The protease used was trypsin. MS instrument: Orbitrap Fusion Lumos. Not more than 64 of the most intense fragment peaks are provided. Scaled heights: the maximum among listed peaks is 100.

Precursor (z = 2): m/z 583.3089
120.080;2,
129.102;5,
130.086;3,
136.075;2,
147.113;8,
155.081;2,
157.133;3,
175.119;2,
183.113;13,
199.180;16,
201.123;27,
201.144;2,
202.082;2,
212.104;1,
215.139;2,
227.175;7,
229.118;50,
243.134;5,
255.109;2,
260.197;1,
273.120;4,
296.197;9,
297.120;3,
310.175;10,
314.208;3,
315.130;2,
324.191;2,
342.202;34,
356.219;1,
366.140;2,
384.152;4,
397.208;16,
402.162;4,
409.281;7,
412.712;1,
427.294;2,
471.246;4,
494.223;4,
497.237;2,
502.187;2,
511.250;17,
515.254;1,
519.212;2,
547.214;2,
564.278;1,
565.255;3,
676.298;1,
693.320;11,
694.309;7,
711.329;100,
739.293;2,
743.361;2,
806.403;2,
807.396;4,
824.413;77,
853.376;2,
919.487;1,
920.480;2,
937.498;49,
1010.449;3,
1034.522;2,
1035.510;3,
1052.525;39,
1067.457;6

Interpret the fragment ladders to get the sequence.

Given a precursor m/z of 583.3089 and a charge of 2+, the neutral mass equals 1164.603 Da.

The y-ion series, read from the C-terminus, with a start of 19.018 (water plus a proton):
y1 147.113: +128.095 = K
y2 310.175: +163.062 = Y
y3 397.208: +87.033 = S
y4 511.250: +114.042 = N
y6 711.329: +200.079 = perhaps A + E (order unknown)
y7 824.413: +113.084 = L/I
y8 937.498: +113.085 = L/I
y9 1052.525: +115.027 = D
Taking the last y ion from MH+ leaves 113.09 = L/I

The b ladder begins at 1.007 (a proton) and is read from the N-terminus:
b2 229.118: +228.111 = perhaps D + L/I, or E + V, or M + P (order unknown)
b3 342.202: +113.084 = L/I

Result: LDLL{200.079}NSYK, incomplete where a mass is shown. I and L are not distinguished.

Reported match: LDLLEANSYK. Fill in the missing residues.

EA weighs 200.080, for the gap of 200.079.
Calculated mass 1164.603 Da; observed 1164.603 Da.

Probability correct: 0.99
Fragment ions:
147.11  y1
310.18  y2
397.21  y3
511.25  y4
711.33  y6
824.41  y7
412.71  y7++
937.50  y8
1052.53  y9
229.12  b2
342.20  b3
129.10  y1-H2O
130.09  y1-NH3
494.22  y4-NH3
564.28  y5-H2O
565.26  y5-NH3
693.32  y6-H2O
694.31  y6-NH3
806.40  y7-H2O
919.49  y8-H2O
920.48  y8-NH3
1034.52  y9-H2O
324.19  b3-H2O
201.12  a2
314.21  a3
199.18  internal-LL-CO
202.08  internal-NS
215.14  internal-LE-CO
227.18  internal-LL
243.13  internal-LE
255.11  internal-ANS-H2O
273.12  internal-ANS
297.12  internal-EAN-H2O
315.13  internal-EAN
356.22  internal-LLE
402.16  internal-EANS
471.25  internal-DLLE
136.08  immonium Y